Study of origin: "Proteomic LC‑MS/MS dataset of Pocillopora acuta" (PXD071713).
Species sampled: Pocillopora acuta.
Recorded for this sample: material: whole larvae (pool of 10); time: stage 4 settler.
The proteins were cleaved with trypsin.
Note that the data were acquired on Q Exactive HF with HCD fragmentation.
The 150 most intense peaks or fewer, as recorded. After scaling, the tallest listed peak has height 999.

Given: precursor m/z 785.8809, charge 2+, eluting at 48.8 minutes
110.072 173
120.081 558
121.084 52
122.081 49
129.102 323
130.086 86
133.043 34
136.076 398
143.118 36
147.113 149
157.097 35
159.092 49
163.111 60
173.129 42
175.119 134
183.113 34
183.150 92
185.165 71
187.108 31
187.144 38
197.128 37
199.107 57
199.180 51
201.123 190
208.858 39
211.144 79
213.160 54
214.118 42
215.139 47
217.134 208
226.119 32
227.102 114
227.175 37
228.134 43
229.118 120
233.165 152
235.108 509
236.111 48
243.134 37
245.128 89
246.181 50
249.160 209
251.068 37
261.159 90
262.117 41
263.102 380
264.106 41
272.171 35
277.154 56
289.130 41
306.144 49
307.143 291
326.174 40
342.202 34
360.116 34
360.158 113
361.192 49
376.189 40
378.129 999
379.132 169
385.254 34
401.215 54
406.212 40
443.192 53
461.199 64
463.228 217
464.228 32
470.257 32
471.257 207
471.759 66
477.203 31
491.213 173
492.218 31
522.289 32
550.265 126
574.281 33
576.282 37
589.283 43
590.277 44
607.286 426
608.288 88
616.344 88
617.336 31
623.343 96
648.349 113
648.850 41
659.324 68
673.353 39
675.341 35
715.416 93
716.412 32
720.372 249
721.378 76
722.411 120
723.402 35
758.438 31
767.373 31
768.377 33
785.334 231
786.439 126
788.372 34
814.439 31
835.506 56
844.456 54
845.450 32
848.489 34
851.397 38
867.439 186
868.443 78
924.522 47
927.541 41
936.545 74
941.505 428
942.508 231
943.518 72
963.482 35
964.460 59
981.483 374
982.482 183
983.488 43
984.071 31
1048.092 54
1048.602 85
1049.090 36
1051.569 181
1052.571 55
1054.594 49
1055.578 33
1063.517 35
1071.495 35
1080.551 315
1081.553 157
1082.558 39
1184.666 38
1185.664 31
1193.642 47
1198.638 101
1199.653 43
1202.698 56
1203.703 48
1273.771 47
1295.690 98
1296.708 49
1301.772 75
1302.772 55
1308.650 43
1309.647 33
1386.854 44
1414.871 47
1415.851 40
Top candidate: DFDIVNFLGSGVC(cam)K - 99%
Error: -1.6 ppm; Matched intensity: 50%; Precursor neutral mass: 1569.747 Da; Residues whose order the peaks leave open: D1-F2, S10-G11
Peak labels:
m/z 147.113: y1 +K
m/z 307.143: y2 +C(cam)
m/z 406.212: y3 +V
m/z 550.265: y5 +SG
m/z 607.286: y6 +G
m/z 720.372: y7 +L
m/z 867.439: y8 +F
m/z 981.483: y9 +N
m/z 1080.551: y10 +V
m/z 1193.642: y11 +I
m/z 1308.650: y12 +D
m/z 263.102: b2 +DF
m/z 378.129: b3 +D
m/z 491.213: b4 +I
m/z 590.277: b5 +V
m/z 851.397: b7 +NF
m/z 129.102: y1-H2O
m/z 130.086: y1-NH3
m/z 1063.517: y10-NH3
m/z 360.116: b3-H2O
m/z 235.108: a2
m/z 157.097: int. GV
m/z 185.165: int. IV-CO
m/z 201.123: int. DI-CO
m/z 213.160: int. IV
m/z 214.118: int. VN
m/z 229.118: int. DI
m/z 233.165: int. FL-CO
m/z 261.159: int. FL
m/z 262.117: int. NF
m/z 376.189: int. FDI
m/z 120.081: immonium F
m/z 133.043: immonium C(cam)
m/z 121.084: immonium F isotope
m/z 236.111: a2 isotope
m/z 264.106: b2 isotope
m/z 379.132: b3 isotope
m/z 492.218: b4 isotope
m/z 608.288: y6 isotope
m/z 721.378: y7 isotope
m/z 868.443: y8 isotope
m/z 982.482: y9 isotope
m/z 983.488: y9 2nd isotope
m/z 1081.553: y10 isotope
m/z 1082.558: y10 2nd isotope
m/z 1309.647: y12 isotope